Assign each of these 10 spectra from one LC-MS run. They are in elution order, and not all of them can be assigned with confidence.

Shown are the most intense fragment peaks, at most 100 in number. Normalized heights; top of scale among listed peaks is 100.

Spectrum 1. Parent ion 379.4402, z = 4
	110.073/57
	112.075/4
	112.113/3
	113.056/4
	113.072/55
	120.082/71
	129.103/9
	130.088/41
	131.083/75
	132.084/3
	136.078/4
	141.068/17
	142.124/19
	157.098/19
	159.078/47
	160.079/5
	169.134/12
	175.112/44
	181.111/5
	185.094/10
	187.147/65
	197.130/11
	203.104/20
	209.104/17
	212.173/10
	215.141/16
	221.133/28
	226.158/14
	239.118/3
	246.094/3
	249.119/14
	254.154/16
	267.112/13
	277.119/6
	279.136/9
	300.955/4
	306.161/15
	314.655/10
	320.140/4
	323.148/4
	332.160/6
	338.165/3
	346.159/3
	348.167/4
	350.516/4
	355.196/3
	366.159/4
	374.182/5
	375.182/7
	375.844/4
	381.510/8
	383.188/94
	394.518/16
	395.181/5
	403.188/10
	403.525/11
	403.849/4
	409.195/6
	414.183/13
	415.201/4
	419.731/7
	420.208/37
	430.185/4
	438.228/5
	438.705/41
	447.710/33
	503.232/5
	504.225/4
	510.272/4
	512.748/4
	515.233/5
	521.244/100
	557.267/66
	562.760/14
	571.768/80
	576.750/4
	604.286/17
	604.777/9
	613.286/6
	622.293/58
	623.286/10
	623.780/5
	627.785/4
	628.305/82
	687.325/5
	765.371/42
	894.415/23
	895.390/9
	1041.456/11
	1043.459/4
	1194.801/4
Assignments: 306.161: y2 +MR; 420.208: y3 +N; 557.267: y4 +H; 279.136: y4^2; 628.305: y5 +A; 314.655: y5^2; 765.371: y6 +H; 383.188: y6^2; 894.415: y7 +E; 447.710: y7^2; 521.244: y8^2 +F; 571.768: y9^2 +T; 381.510: y9^3; 622.293: y10^2 +T; 415.201: y10^3; 159.078: b2 +GT; 403.188: y3-NH3; 438.705: y7-H2O^2; 562.760: y9-H2O^2; 613.286: y10-H2O^2; 141.068: b2-H2O; 254.154: b3-H2O; 355.196: b4-H2O; 131.083: a2; 375.182: precursor-NH3^4; 181.111: internal HA-CO; 185.094: internal TT-H2O; 187.147: internal TI-CO; 197.130: internal TI-H2O; 203.104: internal TT; 209.104: internal HA; 215.141: internal TI; 239.118: internal EH-CO; 246.094: internal NM; 267.112: internal EH; 277.119: internal FE; 323.148: internal AHN; 414.183: internal FEH; 515.233: internal TFEH; 110.073: imm(H); 120.082: imm(F); 132.084: a2 M+1
Best candidate: GTITTFEHAHNMR
Estimated probability: 0.99
Chemical formula: C64H99N21O20S
Share of listed intensity explained: 72%
Source protein: Elongation factor 2 (EEF2, P13639)
Protein positions: 483-495
Residues whose order the peaks leave open: G1-T2, M12-R13

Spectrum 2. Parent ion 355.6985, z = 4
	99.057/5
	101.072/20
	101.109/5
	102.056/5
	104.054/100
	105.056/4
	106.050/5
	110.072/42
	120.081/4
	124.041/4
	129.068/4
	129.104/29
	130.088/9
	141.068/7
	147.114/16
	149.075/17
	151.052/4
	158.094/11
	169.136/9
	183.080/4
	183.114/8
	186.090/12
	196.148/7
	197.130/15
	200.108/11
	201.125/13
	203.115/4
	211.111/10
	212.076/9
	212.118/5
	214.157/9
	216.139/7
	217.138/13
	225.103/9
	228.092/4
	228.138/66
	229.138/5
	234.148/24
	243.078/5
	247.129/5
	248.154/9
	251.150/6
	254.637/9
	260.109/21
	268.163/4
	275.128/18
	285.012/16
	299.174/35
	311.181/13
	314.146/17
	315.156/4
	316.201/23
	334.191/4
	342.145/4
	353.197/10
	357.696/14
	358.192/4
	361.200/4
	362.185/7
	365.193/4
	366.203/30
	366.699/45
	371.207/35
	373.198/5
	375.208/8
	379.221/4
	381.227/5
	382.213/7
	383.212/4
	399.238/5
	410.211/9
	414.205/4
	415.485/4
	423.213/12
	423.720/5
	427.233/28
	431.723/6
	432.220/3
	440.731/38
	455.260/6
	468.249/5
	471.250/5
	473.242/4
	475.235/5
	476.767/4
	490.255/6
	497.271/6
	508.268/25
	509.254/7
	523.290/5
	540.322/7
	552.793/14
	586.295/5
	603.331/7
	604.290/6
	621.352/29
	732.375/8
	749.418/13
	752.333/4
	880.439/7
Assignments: 147.114: y1 +K; 234.148: y2 +S; 371.207: y3 +H; 508.268: y4 +H; 254.637: y4^2; 621.352: y5 +L; 311.181: y5^2; 749.418: y6 +Q; 375.208: y6^2; 880.439: y7 +M; 440.731: y7^2; 497.271: y8^2 +I; 228.138: b2 +IN; 299.174: b3 +A; 427.233: b4 +Q; 540.322: b5 +I; 129.104: y1-H2O; 130.088: y1-NH3; 216.139: y2-H2O; 353.197: y3-H2O; 490.255: y4-H2O; 603.331: y5-H2O; 732.375: y6-NH3; 366.203: y6-H2O^2; 366.699: y6-NH3^2; 431.723: y7-H2O^2; 432.220: y7-NH3^2; 552.793: y9-NH3^2; 211.111: b2-NH3; 410.211: b4-NH3; 523.290: b5-NH3; 399.238: a4; 158.094: internal NA-CO; 186.090: internal NA; 251.150: internal LH; 260.109: internal MQ; 275.128: internal HH; 101.072: imm(Q); 101.109: imm(K); 104.054: imm(M); 110.072: imm(H); 105.056: imm(M) M+1
Best candidate: INAQIMQLHHSK
Estimated probability: 0.99
Chemical formula: C61H102N20O17S
Share of listed intensity explained: 67%
Source protein: Superoxide dismutase [Mn], mitochondrial (SOD2, P04179)
Protein positions: 42-53
Residues whose order the peaks leave open: I1-N2

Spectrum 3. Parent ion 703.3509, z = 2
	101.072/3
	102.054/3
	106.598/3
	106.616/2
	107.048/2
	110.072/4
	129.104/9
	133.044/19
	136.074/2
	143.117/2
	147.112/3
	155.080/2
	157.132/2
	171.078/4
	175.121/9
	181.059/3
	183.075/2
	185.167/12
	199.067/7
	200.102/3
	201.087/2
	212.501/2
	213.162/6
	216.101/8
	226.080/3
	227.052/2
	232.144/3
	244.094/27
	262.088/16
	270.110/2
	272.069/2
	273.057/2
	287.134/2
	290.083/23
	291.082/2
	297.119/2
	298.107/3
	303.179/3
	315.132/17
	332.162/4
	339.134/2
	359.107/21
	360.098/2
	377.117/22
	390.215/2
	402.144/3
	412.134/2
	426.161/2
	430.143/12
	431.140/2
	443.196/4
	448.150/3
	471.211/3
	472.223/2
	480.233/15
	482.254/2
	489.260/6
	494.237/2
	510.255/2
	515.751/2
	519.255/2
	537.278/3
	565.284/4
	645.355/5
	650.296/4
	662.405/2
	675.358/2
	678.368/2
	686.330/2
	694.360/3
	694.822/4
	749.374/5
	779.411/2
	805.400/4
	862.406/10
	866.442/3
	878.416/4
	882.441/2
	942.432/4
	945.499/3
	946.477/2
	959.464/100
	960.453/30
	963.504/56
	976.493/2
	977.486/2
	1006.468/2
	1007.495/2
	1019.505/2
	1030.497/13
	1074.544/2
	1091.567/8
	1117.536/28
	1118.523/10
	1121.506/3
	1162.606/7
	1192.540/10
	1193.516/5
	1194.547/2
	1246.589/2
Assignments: 175.121: y1 +R; 494.237: y4 +TSM; 565.284: y5 +A; 678.368: y6 +I; 779.411: y7 +T; 390.215: y7^2; 866.442: y8 +S; 963.504: y9 +P; 482.254: y9^2; 1091.567: y10 +Q; 1162.606: y11 +A; 244.094: b2 +NE; 315.132: b3 +A; 443.196: b4 +Q; 945.499: y9-H2O; 946.477: y9-NH3; 1074.544: y10-NH3; 537.278: y10-H2O^2; 226.080: b2-H2O; 297.119: b3-H2O; 298.107: b3-NH3; 426.161: b4-NH3; 216.101: a2; 287.134: a3; 694.822: precursor-NH3^2; 101.072: imm(Q)
Best candidate: NEAQPSTIATSMR
Estimated probability: 0.99
Chemical formula: C56H96N18O22S
Share of listed intensity explained: 26%
Source protein: Eukaryotic translation initiation factor 6 (EIF6, P56537)
Protein positions: 225-237
Residues whose order the peaks leave open: N1-E2, T10-M12

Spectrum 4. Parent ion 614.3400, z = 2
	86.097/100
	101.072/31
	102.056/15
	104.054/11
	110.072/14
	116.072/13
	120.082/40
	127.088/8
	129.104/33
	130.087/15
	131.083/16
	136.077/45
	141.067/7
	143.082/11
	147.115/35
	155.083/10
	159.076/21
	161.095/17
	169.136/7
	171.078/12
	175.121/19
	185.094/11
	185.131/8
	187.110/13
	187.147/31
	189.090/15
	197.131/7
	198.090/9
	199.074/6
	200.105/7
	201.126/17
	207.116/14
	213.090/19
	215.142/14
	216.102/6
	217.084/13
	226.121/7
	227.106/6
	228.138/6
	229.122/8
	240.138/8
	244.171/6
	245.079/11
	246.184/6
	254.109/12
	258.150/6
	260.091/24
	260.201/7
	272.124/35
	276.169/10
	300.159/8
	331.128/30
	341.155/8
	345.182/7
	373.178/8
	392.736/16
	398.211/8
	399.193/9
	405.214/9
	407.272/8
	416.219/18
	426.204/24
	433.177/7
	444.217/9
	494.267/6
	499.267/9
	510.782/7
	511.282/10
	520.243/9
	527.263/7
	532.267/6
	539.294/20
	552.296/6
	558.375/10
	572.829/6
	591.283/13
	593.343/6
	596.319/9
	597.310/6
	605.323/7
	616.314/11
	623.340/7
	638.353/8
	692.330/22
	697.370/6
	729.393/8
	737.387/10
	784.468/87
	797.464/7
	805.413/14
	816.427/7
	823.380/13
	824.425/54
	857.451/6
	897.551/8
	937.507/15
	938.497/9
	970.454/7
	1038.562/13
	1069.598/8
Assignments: 147.115: y1 +K; 246.184: y2 +V; 558.375: y5 +AQI; 784.468: y7 +PE; 392.736: y7^2; 897.551: y8 +L; 1069.598: y10 +GD; 159.076: b2 +AS; 216.102: b3 +G; 331.128: b4 +D; 444.217: b5 +L; 129.104: y1-H2O; 130.087: y1-NH3; 141.067: b2-H2O; 198.090: b3-H2O; 426.204: b5-H2O; 131.083: a2; 416.219: a5; 260.091: internal SGD; 373.178: internal SGDL; 638.353: internal PEAQIV; 86.097: imm(L/I); 101.072: imm(Q); 102.056: imm(E)
Best candidate: ASGDLPEAQIVK
Estimated probability: 0.99
Chemical formula: C53H90N14O19
Share of listed intensity explained: 37%
Source protein: Nuclear pore complex protein Nup98-Nup96 (NUP98, P52948)
Protein positions: 1256-1267
Residues whose order the peaks leave open: A1-S2, P6-E7, A8-I10

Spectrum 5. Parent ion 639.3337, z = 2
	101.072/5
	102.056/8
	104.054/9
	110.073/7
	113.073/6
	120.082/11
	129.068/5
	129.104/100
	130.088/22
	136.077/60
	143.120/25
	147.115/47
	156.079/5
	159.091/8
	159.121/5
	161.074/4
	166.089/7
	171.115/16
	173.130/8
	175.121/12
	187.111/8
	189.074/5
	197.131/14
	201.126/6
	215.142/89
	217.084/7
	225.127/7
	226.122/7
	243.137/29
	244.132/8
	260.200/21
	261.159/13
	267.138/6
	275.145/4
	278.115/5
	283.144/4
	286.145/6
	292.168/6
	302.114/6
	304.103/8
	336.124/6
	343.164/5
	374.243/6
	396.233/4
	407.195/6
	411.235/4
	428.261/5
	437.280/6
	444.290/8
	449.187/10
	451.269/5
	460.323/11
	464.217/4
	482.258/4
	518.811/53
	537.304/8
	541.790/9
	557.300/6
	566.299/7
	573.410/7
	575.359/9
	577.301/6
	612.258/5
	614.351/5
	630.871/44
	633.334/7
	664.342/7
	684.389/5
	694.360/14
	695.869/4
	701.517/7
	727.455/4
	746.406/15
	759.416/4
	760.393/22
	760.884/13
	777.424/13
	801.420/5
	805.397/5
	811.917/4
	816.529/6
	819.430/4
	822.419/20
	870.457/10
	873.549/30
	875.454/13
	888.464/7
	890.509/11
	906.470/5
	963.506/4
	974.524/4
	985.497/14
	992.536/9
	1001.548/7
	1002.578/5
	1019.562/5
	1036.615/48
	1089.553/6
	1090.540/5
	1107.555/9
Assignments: 175.121: y1 +R; 451.269: y3 +YI; 566.299: y4 +D; 694.360: y5 +Q; 822.419: y6 +Q; 992.536: y8 +GL; 1107.555: y9 +D; 171.115: b2 +GL; 286.145: b3 +D; 343.164: b4 +G; 805.397: y6-NH3; 974.524: y8-H2O; 1089.553: y9-H2O; 143.120: a2; 101.072: imm(Q); 136.077: imm(Y)
Best candidate: GLDGLQQDYIR
Estimated probability: 0.90
Chemical formula: C55H88N16O19
Share of listed intensity explained: 17%
Source protein: Calcium-transporting ATPase type 2C member 1 (ATP2C1, P98194)
Protein positions: 438-448
Residues whose order the peaks leave open: G1-L2, Y9-I10

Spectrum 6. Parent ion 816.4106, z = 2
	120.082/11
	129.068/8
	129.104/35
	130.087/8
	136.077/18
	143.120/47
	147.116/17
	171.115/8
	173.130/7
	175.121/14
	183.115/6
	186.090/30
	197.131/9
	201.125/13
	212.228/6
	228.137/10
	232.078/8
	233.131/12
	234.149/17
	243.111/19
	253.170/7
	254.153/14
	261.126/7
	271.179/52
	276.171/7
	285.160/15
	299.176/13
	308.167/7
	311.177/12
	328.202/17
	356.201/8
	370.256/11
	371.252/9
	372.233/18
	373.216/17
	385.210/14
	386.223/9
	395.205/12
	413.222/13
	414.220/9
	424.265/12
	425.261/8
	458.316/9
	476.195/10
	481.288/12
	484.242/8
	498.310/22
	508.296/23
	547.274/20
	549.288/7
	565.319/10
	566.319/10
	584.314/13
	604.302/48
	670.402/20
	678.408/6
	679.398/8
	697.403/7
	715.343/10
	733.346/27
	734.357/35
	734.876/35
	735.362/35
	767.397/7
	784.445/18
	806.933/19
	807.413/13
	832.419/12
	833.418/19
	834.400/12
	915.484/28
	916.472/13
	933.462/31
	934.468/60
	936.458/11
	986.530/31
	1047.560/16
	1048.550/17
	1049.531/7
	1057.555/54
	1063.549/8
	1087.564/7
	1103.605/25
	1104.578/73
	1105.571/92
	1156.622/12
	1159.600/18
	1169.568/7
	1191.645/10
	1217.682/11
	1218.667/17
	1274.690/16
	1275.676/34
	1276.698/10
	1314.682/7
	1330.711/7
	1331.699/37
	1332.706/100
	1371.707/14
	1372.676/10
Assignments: 175.121: y1 +R; 458.316: y4 +AVL; 670.402: y6 +PD; 784.445: y7 +N; 915.484: y8 +M; 986.530: y9 +A; 1057.555: y10 +A; 1156.622: y11 +V; 201.125: b2 +VT; 476.195: b4 +DC[+57.0215]; 271.179: y2-NH3; 370.256: y3-NH3; 767.397: y7-NH3; 183.115: b2-H2O; 173.130: a2; 807.413: precursor-H2O^2
Best candidate: VTDC[+57.0215]VAAMNPDAVLR
Estimated probability: 0.90
Chemical formula: C67H114N20O23S2
Share of listed intensity explained: 17%
Source protein: 3'(2'),5'-bisphosphate nucleotidase 1 (BPNT1, O95861)
Protein positions: 203-217
Residues whose order the peaks leave open: V1-T2, D3-C4, P10-D11, A12-L14

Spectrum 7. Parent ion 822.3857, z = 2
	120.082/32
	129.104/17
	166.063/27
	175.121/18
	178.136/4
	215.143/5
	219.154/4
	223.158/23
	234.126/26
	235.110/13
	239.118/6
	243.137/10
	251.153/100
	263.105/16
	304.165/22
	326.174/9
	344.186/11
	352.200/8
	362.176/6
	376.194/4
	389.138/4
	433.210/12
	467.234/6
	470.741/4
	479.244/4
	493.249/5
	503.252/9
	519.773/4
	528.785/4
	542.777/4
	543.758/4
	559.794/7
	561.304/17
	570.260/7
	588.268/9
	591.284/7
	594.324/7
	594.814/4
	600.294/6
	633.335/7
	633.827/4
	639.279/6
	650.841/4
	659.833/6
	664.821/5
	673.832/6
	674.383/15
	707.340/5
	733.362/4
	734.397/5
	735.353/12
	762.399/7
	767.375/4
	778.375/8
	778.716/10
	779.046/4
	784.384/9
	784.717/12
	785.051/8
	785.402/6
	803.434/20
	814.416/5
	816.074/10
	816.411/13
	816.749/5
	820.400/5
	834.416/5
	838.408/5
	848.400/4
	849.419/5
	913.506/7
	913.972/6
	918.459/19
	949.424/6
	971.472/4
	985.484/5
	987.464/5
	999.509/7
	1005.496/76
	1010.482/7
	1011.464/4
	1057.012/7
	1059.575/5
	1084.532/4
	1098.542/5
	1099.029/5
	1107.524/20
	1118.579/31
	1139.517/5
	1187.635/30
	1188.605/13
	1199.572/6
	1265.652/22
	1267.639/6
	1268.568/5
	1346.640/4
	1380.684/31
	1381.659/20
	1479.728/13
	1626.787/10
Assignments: 735.353: y7; 1010.482: y9 +FQ; 1139.517: y10 +E; 570.260: y10^2; 1268.568: y11 +E; 1381.659: y12 +L; 263.105: b2 +DF; 376.194: b3 +L; 129.104: y1-H2O; 235.110: a2; 120.082: imm(F)
Best candidate: DFLEEFQSSDGEIK
Estimated probability: 0.55

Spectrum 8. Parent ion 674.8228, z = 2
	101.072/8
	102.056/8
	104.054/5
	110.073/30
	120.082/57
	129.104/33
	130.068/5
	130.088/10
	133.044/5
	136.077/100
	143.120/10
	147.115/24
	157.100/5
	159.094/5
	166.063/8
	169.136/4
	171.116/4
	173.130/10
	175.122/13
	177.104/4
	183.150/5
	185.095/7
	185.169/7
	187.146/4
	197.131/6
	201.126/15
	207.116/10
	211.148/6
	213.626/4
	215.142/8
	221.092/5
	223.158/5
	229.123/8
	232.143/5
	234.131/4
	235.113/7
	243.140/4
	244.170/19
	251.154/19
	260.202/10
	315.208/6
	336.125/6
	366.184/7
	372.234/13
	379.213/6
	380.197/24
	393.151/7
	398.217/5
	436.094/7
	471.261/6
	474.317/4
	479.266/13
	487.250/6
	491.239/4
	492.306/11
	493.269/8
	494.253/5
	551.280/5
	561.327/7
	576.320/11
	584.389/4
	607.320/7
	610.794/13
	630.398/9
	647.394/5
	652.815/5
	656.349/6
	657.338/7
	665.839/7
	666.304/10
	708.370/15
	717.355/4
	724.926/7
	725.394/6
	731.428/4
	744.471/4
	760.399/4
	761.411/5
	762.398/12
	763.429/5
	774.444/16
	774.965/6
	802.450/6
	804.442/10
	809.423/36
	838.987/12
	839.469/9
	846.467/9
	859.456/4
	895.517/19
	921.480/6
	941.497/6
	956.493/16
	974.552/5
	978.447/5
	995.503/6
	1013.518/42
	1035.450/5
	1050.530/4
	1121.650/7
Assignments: 175.122: y1 +R; 232.143: y2 +G; 379.213: y3 +F; 607.320: y5 +DL; 708.370: y6 +T; 809.423: y7 +T; 956.493: y8 +F; 1013.518: y9 +G; 336.125: b3 +DGY; 995.503: y9-H2O; 666.304: precursor-NH3^2; 120.082: imm(F); 136.077: imm(Y)
Best candidate: DGYGFTTDLFGR
Estimated probability: 0.99
Chemical formula: C61H85N15O20
Share of listed intensity explained: 31%
Source protein: Heterogeneous nuclear ribonucleoprotein F (HNRNPF, P52597)
Protein positions: 251-262
Residues whose order the peaks leave open: D1-Y3, D8-L9

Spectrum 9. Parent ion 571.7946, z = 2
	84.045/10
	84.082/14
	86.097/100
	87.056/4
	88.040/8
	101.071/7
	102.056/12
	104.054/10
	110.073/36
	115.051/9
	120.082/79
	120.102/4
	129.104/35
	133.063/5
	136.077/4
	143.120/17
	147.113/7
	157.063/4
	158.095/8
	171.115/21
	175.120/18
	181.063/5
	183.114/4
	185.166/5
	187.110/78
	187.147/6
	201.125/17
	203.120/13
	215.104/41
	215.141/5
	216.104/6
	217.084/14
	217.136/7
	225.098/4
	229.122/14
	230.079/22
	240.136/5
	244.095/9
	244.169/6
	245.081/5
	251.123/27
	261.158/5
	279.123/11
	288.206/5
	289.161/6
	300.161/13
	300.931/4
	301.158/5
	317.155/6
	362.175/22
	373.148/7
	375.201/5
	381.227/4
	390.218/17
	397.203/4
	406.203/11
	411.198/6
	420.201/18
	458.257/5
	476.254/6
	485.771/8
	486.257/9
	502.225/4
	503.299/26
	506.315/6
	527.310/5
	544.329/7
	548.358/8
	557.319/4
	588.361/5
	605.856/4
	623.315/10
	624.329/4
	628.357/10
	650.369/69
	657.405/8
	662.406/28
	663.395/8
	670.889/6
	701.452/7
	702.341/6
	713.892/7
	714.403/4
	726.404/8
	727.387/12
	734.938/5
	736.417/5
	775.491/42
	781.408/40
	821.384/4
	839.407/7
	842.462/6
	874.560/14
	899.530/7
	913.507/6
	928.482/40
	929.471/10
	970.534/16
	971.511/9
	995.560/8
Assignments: 175.120: y1 +R; 289.161: y2 +N; 390.218: y3 +T; 503.299: y4 +L; 650.369: y5 +F; 781.408: y6 +M; 928.482: y7 +F; 215.104: b2 +DV; 362.175: b3 +F; 158.095: y1-NH3; 88.040: a1; 187.110: a2; 187.147: internal LT-CO; 215.141: internal LT; 476.254: internal FLTN; 86.097: imm(L/I); 87.056: imm(N); 104.054: imm(M); 120.082: imm(F)
Best candidate: DVFMFLTNR
Estimated probability: 0.99
Chemical formula: C52H79N13O14S
Share of listed intensity explained: 43%
Source protein: Procollagen-lysine,2-oxoglutarate 5-dioxygenase 1 (PLOD1, Q02809)
Protein positions: 491-499
Residues whose order the peaks leave open: D1-V2

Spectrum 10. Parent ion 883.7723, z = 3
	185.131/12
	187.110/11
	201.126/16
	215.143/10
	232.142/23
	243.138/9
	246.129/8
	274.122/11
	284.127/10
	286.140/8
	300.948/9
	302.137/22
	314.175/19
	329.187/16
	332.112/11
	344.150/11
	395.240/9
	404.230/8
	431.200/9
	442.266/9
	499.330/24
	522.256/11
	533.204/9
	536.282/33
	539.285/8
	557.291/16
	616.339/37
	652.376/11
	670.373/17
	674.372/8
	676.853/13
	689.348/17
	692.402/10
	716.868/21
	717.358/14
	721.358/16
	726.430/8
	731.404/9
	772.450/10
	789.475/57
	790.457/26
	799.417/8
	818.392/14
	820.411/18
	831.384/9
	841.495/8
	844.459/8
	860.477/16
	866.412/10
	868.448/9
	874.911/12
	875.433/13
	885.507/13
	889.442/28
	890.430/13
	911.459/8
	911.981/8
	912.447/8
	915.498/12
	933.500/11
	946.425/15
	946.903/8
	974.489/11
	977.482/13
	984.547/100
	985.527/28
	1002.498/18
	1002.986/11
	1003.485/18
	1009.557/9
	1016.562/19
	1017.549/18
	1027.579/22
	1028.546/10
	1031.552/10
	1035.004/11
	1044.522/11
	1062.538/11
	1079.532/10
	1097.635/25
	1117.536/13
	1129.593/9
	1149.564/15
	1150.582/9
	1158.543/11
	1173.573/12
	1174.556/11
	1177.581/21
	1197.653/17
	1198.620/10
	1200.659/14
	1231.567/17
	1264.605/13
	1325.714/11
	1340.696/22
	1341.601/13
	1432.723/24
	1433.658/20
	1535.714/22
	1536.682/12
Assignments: 692.402: y6; 789.475: y7 +P; 395.240: y7^2; 1031.552: y10 +GNA; 866.412: y16^2; 946.425: y17^2 +C[+57.0215]; 1002.986: y18^2 +L; 1173.573: y21^2 +LDL; 187.110: b2 +SV; 302.137: b3 +D; 772.450: y7-NH3; 284.127: b3-H2O; 1003.485: y18^2 M+1
Best candidate: SVDLDLLC[+57.0215]GHYNNDGNAPSFGLLR via the M+2 peak
Estimated probability: 0.90
Chemical formula: C114H175N33O38S
Share of listed intensity explained: 14%
Source protein: Serine/threonine-protein phosphatase 2A regulatory subunit B'' subunit alpha (PPP2R3A, Q06190)
Protein positions: 155-178
Residues whose order the peaks leave open: S1-V2, L4-L6, G9-D14, G15-A17, S19-R24

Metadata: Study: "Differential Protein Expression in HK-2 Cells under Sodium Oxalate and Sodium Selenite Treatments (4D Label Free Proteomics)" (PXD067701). Organism: Homo sapiens. Peptides were produced with trypsin as the protease. Precursors were fragmented using HCD; instrument: Q Exactive.